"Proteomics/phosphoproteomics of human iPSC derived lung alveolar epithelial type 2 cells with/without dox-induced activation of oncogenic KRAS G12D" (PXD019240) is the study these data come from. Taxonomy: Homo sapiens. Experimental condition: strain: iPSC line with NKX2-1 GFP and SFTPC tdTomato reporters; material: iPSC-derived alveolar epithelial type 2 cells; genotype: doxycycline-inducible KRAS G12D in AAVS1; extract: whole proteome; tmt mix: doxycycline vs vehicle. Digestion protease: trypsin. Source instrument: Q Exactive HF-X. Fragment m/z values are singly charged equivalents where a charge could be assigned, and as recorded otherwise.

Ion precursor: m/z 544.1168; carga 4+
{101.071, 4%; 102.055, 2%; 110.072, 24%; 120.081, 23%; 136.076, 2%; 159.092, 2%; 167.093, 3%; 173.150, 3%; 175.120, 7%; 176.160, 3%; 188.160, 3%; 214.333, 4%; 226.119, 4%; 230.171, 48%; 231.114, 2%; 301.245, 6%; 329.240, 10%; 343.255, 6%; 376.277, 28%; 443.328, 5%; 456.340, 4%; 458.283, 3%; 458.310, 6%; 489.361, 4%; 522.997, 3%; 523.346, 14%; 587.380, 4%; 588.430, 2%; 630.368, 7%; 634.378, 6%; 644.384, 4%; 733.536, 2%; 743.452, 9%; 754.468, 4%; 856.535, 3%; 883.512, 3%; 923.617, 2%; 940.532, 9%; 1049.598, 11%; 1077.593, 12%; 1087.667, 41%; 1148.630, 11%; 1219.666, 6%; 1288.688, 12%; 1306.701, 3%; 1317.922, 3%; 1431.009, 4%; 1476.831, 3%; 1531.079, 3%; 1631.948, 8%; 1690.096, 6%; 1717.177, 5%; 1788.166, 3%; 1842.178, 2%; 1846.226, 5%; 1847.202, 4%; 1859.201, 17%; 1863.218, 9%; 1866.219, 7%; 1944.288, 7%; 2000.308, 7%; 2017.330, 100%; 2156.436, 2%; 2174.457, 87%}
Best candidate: [TMT6plex]-VESVVIK[TMT6plex]NLK[TMT6plex]K[TMT6plex] (prob. 0.90)
PTMs: a TMT 6/10/11-plex tag on the N-terminus, a TMT 6/10/11-plex tag on K7, a TMT 6/10/11-plex tag on K10 and a TMT 6/10/11-plex tag on K11
Chemical formula: C89[13C]16H185N19[15N]4O24
Calculated mass: 2172.4381 Da
Explained intensity: 19%
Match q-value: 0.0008
Observed mass: 2172.438 Da
Order taken from the database: S3-V4, K7-L9
Peaks accounted for:
{101.071, 4% unknown; 102.055, 2% imm E; 110.072, 24% unknown; 120.081, 23% unknown; 136.076, 2% unknown; 159.092, 2% unknown; 167.093, 3% unknown; 173.150, 3% unknown; 175.120, 7% unknown; 176.160, 3% unknown; 188.160, 3% unknown; 214.333, 4% unknown; 226.119, 4% unknown; 230.171, 48% intact tag; 231.114, 2% unknown; 301.245, 6% a1; 329.240, 10% b1; 343.255, 6% unknown; 376.277, 28% y1; 443.328, 5% unknown; 456.340, 4% unknown; 458.283, 3% b2; 458.310, 6% unknown; 489.361, 4% unknown; 522.997, 3% unknown; 523.346, 14% unknown; 587.380, 4% unknown; 588.430, 2% unknown; 630.368, 7% unknown; 634.378, 6% unknown; 644.384, 4% b4; 733.536, 2% y2; 743.452, 9% b5; 754.468, 4% unknown; 856.535, 3% b6; 883.512, 3% unknown; 923.617, 2% unknown; 940.532, 9% unknown; 1049.598, 11% unknown; 1077.593, 12% unknown; 1087.667, 41% unknown; 1148.630, 11% unknown; 1219.666, 6% unknown; 1288.688, 12% unknown; 1306.701, 3% unknown; 1317.922, 3% y5; 1431.009, 4% y6; 1476.831, 3% unknown; 1531.079, 3% unknown; 1631.948, 8% unknown; 1690.096, 6% unknown; 1717.177, 5% unknown; 1788.166, 3% unknown; 1842.178, 2% unknown; 1846.226, 5% unknown; 1847.202, 4% unknown; 1859.201, 17% unknown; 1863.218, 9% unknown; 1866.219, 7% unknown; 1944.288, 7% unknown; 2000.308, 7% unknown; 2017.330, 100% unknown; 2156.436, 2% unknown; 2174.457, 87% unknown}